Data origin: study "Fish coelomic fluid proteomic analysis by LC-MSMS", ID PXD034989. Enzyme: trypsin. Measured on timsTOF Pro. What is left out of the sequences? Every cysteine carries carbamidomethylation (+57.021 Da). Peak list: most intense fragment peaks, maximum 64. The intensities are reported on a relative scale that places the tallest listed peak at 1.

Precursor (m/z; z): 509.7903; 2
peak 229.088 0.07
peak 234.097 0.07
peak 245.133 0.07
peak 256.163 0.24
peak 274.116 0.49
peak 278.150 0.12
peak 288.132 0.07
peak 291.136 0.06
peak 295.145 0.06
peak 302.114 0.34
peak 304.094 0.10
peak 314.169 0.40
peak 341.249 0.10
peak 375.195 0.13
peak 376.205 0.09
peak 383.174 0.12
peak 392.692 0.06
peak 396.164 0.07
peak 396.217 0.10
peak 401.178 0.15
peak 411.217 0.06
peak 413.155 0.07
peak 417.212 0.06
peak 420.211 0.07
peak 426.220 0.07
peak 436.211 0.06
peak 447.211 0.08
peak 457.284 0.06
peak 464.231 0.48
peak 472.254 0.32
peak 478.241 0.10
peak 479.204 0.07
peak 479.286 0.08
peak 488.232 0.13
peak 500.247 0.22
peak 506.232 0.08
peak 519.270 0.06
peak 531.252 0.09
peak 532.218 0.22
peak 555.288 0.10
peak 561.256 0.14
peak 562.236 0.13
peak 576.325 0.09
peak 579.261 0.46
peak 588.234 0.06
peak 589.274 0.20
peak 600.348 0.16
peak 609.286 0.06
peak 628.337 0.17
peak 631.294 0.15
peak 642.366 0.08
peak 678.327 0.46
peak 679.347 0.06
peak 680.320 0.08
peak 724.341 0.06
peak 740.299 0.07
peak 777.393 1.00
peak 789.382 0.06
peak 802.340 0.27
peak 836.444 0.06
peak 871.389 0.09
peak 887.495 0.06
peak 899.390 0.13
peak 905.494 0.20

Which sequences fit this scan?
- IKVVDWMK (0.99)

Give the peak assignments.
[(278.15, "y2"), (314.17, "VVD internal"), (341.25, "b3"), (401.18, "VDW internal"), (447.21, "y3-NH3"), (464.23, "y3"), (500.25, "VVDW internal"), (532.22, "VDWM internal"), (561.26, "y4-H2O"), (562.24, "y4-NH3"), (579.26, "y4"), (678.33, "y5"), (777.39, "y6"), (887.50, "y7-H2O"), (905.49, "y7")]

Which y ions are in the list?
y2, y3, y4, y5, y6 and y7.

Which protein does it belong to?
Vitellogenin (vtg1, Q92093, Oncorhynchus mykiss), residues 1514 to 1521 (not unique: other genes encoding it, 44).

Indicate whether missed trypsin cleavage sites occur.
1, located after K2.

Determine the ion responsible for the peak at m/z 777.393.
Assignment for m/z 777.393: y6, i.e. the last 6 residues (VVDWMK), charge 1+.